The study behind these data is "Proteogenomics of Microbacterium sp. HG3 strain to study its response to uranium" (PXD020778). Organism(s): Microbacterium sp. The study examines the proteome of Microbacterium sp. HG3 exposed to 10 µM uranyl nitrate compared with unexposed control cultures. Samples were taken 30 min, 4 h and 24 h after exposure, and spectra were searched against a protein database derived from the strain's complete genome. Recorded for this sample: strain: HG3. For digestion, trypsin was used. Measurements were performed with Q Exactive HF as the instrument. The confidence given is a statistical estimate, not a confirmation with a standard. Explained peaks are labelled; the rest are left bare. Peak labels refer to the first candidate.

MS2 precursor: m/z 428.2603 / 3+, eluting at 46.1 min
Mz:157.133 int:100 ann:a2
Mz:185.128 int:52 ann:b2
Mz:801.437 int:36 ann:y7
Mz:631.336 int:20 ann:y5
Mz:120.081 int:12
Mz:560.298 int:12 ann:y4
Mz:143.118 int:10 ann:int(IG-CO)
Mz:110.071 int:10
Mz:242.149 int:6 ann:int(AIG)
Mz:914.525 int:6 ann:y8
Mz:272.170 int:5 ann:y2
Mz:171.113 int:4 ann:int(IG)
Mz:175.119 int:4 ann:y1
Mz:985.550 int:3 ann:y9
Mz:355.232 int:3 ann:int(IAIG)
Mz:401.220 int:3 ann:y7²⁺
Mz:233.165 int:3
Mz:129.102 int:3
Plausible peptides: {"ALIAIGLAC[+57.0215]KPR": 0.99}
Chemical formula: C57H103N17O14S
Share of listed intensity explained: 91%
Bond coverage: 8 of 11
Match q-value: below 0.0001
Stretches of unproven order: A1-L2, G6-L7, C9-K10